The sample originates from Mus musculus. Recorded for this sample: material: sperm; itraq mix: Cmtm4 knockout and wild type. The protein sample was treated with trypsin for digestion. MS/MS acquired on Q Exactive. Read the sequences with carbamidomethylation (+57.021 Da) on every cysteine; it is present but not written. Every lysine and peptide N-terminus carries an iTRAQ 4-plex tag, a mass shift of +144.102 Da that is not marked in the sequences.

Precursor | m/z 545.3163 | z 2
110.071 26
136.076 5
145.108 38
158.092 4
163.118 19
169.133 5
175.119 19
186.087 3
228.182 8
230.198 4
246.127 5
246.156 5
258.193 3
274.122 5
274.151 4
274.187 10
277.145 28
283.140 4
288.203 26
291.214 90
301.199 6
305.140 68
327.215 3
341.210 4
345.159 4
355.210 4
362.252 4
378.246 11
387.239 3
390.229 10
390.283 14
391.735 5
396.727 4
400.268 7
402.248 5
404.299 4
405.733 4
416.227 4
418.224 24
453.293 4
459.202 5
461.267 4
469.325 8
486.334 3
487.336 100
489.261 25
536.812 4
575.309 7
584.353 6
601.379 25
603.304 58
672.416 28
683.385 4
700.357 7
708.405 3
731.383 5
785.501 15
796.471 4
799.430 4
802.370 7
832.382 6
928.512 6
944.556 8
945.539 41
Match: CIANPVK (confidence 0.90)
Modified residues: only the fixed ones; Elemental formula: C42[13C]6H84N12[15N]2O12S; Cleavages seen: 6 of 6; Species: Mus musculus; Observed mass: 1088.618 Da; Order not fixed by the main ion series: none
Assigned peaks:
ion	m/z
y1	291.21
y2	390.28
y3	487.34
y4	601.38
y5	672.42
y6	785.50
b1	305.14
b2	418.22
b3	489.26
b4	603.30
b5	700.36
b6	799.43
y1-NH3	274.19
y3-H2O	469.33
y4-NH3	584.35
a1	277.15
a2	390.23
a3	461.27
a4	575.31
precursor-NH3++	536.81
int(AN-CO)	158.09
int(AN)	186.09
int(ANP)	283.14
cleaved tag	145.11